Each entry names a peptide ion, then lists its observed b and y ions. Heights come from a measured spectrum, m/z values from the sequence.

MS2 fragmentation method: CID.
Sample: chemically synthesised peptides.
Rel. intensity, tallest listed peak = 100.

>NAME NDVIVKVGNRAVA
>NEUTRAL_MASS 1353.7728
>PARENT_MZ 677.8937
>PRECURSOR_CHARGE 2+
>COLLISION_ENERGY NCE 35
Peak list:
230.077 <14> b2+ / 294.167 <6> y6++ / 329.146 <100> b3+ / 384.734 <1> b7++ / 407.748 <8> y8++ /
413.245 <2> b8++ / 416.262 <5> y4+ / 442.230 <47> b4+ / 457.283 <12> y9++ / 470.267 <2> b9++ /
513.825 <24> y10++ / 530.305 <15> y5+ / 541.298 <28> b5+ / 548.317 <17> b10++ / 563.359 <76> y11++ /
583.836 <12> b11++ / 587.326 <96> y6+ / 620.872 <18> y12++ / 633.370 <51> b12++ / 669.393 <28> b6+ /
686.394 <86> y7+ / 768.461 <41> b7+ / 814.489 <92> y8+ / 825.483 <17> b8+ / 913.558 <79> y9+ /
939.526 <3> b9+ / 1026.642 <40> y10+ / 1095.627 <1> b10+ / 1125.710 <2> y11+ / 1166.664 <1> b11+
$$$$

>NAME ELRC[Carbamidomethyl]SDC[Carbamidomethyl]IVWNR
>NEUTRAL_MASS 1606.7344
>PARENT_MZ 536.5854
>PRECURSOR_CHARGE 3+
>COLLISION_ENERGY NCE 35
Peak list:
175.119 <2> y1+ / 238.124 <2> y3++ / 243.134 <2> b2+ / 287.658 <22> y4++ / 289.162 <10> y2+ /
344.200 <6> y5++ / 381.166 <6> b6++ / 399.235 <2> b3+ / 424.216 <10> y6++ / 461.181 <21> b7++ /
475.241 <100> y3+ / 481.729 <2> y7++ / 517.723 <52> b8++ / 525.245 <6> y8++ / 559.266 <11> b4+ /
567.258 <39> b9++ / 574.310 <97> y4+ / 605.261 <2> y9++ / 646.298 <2> b5+ / 660.297 <7> b10++ /
683.311 <6> y10++ / 687.394 <17> y5+ / 717.319 <4> b11++ / 739.853 <3> y11++ / 761.325 <6> b6+ /
847.424 <5> y6+ / 921.355 <7> b7+ / 1034.439 <9> b8+
$$$$

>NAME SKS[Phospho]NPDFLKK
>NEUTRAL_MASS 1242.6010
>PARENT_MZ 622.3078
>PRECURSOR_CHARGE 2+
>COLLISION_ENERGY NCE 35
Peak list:
216.134 <77> b2+ / 275.208 <12> y2+ / 355.131 <3> b6++ / 374.224 <1> y6++ / 383.133 <10> b3+ /
388.292 <8> y3+ / 428.665 <10> b7++ / 431.245 <3> y7++ / 485.208 <2> b8++ / 497.176 <13> b4+ /
514.744 <33> y8++ / 535.360 <100> y4+ / 549.255 <8> b9++ / 578.792 <10> y9++ / 594.228 <17> b5+ /
650.387 <7> y5+ / 709.255 <60> b6+ / 747.440 <86> y6+ / 856.324 <6> b7+ / 861.483 <98> y7+ /
969.408 <26> b8+ / 1028.481 <51> y8+ / 1097.503 <44> b9+
$$$$

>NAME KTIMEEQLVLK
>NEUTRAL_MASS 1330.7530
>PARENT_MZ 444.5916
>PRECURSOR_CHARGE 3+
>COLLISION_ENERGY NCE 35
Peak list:
147.113 <40> y1+ / 172.121 <4> b3++ / 230.150 <11> b2+ / 236.678 <9> y4++ / 237.641 <7> b4++ /
260.197 <73> y2+ / 300.708 <20> y5++ / 302.162 <29> b5++ / 343.234 <49> b3+ / 359.265 <84> y3+ /
365.229 <24> y6++ / 366.683 <49> b6++ / 429.750 <55> y7++ / 430.713 <100> b7++ / 472.349 <93> y4+ /
474.274 <85> b4+ / 487.255 <80> b8++ / 495.270 <27> y8++ / 536.789 <100> b9++ / 551.812 <78> y9++ /
593.331 <98> b10++ / 600.408 <78> y5+ / 602.336 <11> y10++ / 603.317 <56> b5+ / 729.451 <36> y6+ /
732.360 <18> b6+ / 858.493 <9> y7+ / 860.418 <11> b7+ / 973.502 <4> b8+ / 1072.571 <5> b9+
$$$$

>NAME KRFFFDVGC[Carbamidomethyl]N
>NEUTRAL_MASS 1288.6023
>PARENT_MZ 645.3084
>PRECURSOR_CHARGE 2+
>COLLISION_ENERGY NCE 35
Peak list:
285.203 <3> b2+ / 293.091 <8> y2+ / 350.113 <8> y3+ / 421.221 <4> b6++ / 432.272 <27> b3+ /
449.181 <32> y4+ / 470.756 <6> b7++ / 499.266 <5> b8++ / 564.208 <8> y5+ / 579.340 <44> b4+ /
581.261 <4> y9++ / 711.277 <4> y6+ / 726.409 <19> b5+ / 841.436 <100> b6+ / 858.345 <2> y7+ /
940.504 <38> b7+ / 997.525 <11> b8+ / 1005.413 <2> y8+ / 1157.556 <2> b9+ / 1161.515 <5> y9+
$$$$

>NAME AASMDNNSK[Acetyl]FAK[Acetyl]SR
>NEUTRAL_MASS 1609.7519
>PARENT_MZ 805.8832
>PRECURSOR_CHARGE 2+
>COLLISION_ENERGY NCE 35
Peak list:
262.151 <29> y2+ / 361.154 <2> b4+ / 432.257 <61> y3+ / 476.181 <10> b5+ / 503.294 <73> y4+ /
554.740 <2> b10++ / 568.296 <3> y9++ / 590.224 <6> b6+ / 625.810 <5> y10++ / 650.362 <100> y5+ /
691.330 <21> y11++ / 704.267 <9> b7+ / 734.846 <40> y12++ / 770.365 <5> y13++ / 791.299 <7> b8+ /
820.468 <29> y6+ / 907.500 <41> y7+ / 961.404 <18> b9+ / 1021.543 <27> y8+ / 1108.473 <18> b10+ /
1135.585 <38> y9+ / 1179.510 <20> b11+ / 1250.612 <29> y10+ / 1349.615 <30> b12+ / 1381.653 <3> y11+ /
1436.647 <8> b13+ / 1468.685 <1> y12+
$$$$